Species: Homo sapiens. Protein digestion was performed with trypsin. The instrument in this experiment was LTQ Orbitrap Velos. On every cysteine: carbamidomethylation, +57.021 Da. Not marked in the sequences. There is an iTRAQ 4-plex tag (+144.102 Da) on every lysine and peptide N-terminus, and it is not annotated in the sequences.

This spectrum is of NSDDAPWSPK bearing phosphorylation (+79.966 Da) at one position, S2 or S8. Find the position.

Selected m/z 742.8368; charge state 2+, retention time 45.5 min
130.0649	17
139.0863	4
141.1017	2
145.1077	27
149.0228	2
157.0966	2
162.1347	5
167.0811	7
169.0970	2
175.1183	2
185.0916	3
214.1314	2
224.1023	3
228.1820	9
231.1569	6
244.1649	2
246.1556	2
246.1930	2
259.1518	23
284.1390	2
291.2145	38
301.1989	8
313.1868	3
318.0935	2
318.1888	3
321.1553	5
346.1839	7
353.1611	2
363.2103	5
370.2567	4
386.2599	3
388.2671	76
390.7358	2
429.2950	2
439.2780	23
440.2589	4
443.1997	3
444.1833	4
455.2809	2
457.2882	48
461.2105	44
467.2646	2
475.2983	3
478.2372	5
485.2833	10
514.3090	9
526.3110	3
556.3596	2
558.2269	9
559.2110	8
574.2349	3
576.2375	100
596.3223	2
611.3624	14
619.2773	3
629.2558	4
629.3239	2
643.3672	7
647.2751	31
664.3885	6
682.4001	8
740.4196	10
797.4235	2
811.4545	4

Modification site S8, peptide NSDDAPWS(+79.97)PK. There is a fit between b3+ at 461.2105, b4+ at 576.2375 and b5+ at 647.2751 and S8, and none between b3+ at 461.2105, b4+ at 576.2375 and b5+ at 647.2751 and S2.

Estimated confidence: 99%
Assigned peaks:
291.2145: y1+ +K
388.2671: y2+ +P
259.1518: b1+ +N
346.1839: b2+ +S
461.2105: b3+ +D
576.2375: b4+ +D
647.2751: b5+ +A
370.2567: y2-H2O+
457.2882: y3-H3PO4+
643.3672: y4-H3PO4+
740.4196: y5-H3PO4+
811.4545: y6-H3PO4+
443.1997: b3-H2O+
444.1833: b3-NH3+
558.2269: b4-H2O+
559.2110: b4-NH3+
231.1569: a1+
318.1888: a2+
619.2773: a5+
141.1017: internal AP-CO
169.0970: internal AP
284.1390: internal PW
318.0935: internal SDD
145.1077: intact tag